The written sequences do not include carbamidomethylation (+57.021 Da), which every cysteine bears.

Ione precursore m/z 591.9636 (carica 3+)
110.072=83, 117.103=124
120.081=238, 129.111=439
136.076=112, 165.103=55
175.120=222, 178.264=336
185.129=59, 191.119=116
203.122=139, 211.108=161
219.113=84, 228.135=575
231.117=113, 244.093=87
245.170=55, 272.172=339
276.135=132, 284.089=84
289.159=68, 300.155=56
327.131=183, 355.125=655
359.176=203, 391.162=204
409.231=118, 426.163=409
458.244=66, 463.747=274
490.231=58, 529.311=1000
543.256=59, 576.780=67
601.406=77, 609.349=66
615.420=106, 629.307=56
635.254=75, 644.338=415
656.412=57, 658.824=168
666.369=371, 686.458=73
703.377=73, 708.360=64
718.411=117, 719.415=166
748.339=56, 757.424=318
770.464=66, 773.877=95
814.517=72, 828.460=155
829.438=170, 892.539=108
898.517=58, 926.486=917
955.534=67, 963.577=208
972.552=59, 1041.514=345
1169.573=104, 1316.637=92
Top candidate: VQMVFQDPYGSLHPR
How sure: 0.99
Modified residues: none; Chemical formula: C80H120N22O22S; Calculated mass: 1772.8668 Da; Precursor error: +1.2 ppm; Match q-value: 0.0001; Observed mass: 1772.869 Da; Stretches of unproven order: V1-Q2, S11-L12
Ion assignments: 926.486 y8 | 228.135 b2 | 666.369 y6 | 1041.514 y9 | 272.172 y2 | 463.747 y8^2 | 120.081 immonium F | 175.120 y1 | 391.162 int. FQD | 359.176 b3 | 829.438 y7 | 658.824 y11^2 | 211.108 b2-17 | 203.122 int. MV-28 | 276.135 int. FQ | 409.231 y3 | 231.117 int. MV | 136.076 immonium Y | 1169.573 y10 | 773.877 y13^2 | 1316.637 y11 | 244.093 int. QD | 110.072 immonium H | 576.780 y10-17^2 | 458.244 b4 | 609.349 y5 | 708.360 y12^2 | 490.231 int. VFQD

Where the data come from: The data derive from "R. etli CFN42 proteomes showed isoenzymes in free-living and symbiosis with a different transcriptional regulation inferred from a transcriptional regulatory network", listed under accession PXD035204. Sample source (organism): Rhizobium etli CFN 42. The sample: strain: CFN42; material: free-living cells; setting: free-living culture; time: 6 h growth; medium: minimal medium with ammonium chloride and succinate. The protease used was trypsin. For these measurements the instrument was LTQ and fragmentation was done by HCD.